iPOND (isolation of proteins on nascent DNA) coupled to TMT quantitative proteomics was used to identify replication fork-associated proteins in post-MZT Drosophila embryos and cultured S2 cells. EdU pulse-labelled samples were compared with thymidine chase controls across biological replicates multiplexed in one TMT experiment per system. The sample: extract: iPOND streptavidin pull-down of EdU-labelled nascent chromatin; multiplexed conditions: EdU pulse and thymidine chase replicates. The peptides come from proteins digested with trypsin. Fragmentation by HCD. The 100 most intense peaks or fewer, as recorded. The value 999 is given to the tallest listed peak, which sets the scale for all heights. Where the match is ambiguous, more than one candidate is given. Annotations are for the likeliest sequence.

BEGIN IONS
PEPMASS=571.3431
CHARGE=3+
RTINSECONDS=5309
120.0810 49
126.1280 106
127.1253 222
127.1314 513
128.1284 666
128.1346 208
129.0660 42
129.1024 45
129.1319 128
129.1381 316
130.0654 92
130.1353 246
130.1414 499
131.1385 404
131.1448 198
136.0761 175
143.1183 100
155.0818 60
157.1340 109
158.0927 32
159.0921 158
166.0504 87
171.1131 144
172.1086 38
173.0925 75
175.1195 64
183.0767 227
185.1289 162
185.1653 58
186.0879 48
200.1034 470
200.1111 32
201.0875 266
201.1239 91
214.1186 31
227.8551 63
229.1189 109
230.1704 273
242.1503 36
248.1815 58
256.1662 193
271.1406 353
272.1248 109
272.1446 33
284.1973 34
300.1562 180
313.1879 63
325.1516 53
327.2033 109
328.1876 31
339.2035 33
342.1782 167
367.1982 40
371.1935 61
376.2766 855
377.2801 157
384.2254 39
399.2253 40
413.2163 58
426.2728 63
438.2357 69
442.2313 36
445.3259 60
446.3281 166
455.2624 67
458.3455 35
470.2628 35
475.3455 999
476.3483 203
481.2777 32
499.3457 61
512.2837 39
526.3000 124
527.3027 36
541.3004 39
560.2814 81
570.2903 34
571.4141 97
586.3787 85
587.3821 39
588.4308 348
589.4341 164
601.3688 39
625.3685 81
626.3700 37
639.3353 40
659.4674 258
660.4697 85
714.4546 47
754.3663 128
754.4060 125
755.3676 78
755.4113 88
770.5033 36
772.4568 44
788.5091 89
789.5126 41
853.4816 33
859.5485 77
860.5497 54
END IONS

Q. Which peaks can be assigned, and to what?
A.
* 475.3455 = y2
* 376.2766 = y1
* 128.1284 = reporter
* 127.1314 = reporter
* 130.1414 = reporter
* 200.1034 = b2
* 131.1385 = reporter
* 271.1406 = b3
* 588.4308 = y3
* 129.1381 = reporter
* 230.1704 = whole tag
* 201.0875 = AE internal
* 659.4674 = y4
* 130.1353 = reporter
* 183.0767 = b2-NH3
* 127.1253 = reporter
* 128.1346 = reporter
* 476.3483 = y2 13C
* 131.1448 = reporter
* 256.1662 = AAI internal
* 300.1562 = AVE internal
* 342.1782 = b4
* 589.4341 = y3 13C
* 185.1289 = AI internal
* 377.2801 = y1 13C
* 171.1131 = AV internal
* 129.1319 = reporter
* 754.4060 = b8
* 526.3000 = b6
* 272.1248 = AEA internal
* 157.1340 = AI-CO internal
* 229.1189 = VE internal
* 327.2033 = AAIA internal
* 126.1280 = reporter
* 143.1183 = AV-CO internal
* 201.1239 = VE-CO internal
* 788.5091 = y5
* 755.4113 = b8 13C
* 660.4697 = y4 13C
* 625.3685 = b7
* 859.5485 = y6
* 173.0925 = AE-CO internal
* 438.2357 = b5-NH3
* 455.2624 = b5
* 371.1935 = VAEA internal
* 860.5497 = y6 13C
* 325.1516 = b4-NH3
* 789.5126 = y5 13C
* 399.2253 = AVEV internal
* 384.2254 = QAAI internal
* 172.1086 = a2
* 626.3700 = b7 13C
* 770.5033 = y5-H2O
* 527.3027 = b6 13C
* 284.1973 = IAV internal
* 272.1446 = b3 13C
* 853.4816 = b9
* 328.1876 = VEV internal

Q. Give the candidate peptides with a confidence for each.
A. AQAAIAVEVAEALVK[+229.1629]
Estimated probability: 99%

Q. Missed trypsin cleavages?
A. There are none.

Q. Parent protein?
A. ATP synthase F(1) complex subunit delta, mitochondrial (ATPsyndelta, Q9W2X6), residues 140 to 154.

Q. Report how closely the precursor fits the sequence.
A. The expected m/z is 571.3434, making the error -0.5 ppm.

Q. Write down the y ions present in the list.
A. y1, y2, y3, y4, y5 and y6.